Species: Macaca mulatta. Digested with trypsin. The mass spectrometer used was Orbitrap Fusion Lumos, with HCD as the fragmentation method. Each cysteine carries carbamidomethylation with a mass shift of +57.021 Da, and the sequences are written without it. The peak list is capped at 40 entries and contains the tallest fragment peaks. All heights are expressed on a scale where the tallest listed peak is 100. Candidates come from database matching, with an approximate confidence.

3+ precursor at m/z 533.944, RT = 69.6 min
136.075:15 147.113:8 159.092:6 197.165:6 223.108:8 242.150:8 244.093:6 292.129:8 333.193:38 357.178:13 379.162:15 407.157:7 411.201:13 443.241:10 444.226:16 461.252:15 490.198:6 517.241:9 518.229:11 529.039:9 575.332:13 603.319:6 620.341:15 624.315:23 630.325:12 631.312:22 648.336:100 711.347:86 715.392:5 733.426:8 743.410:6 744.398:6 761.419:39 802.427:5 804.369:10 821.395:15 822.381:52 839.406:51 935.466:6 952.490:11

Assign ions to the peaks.
y1 +K (147.113), y2 +W (333.193), y3 +Q (461.252), y4 +Y (624.315), y5 +S (711.347), y6 +Q (839.406), y7 +L (952.490), b5 (648.336), b6 +L (761.419), y3-H2O (443.241), y3-NH3 (444.226), y6-H2O (821.395), y6-NH3 (822.381), y6-H2O²⁺ (411.201), y7-NH3 (935.466), b4-H2O (517.241), b4-NH3 (518.229), b5-H2O (630.325), b5-NH3 (631.312), b6-H2O (743.410), b6-NH3 (744.398), a5 (620.341), a6 (733.426), LQ internal (242.150), NE internal (244.093), YQ internal (292.129), NEL internal (357.178), QSY internal (379.162), YNE internal (407.157), Y immonium (136.075), W immonium (159.092)

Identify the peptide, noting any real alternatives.
1) KYNELLQSYQWK: 0.99

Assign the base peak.
m/z 648.336 corresponds to b5, i.e. the first 5 residues (KYNEL), charge 1+.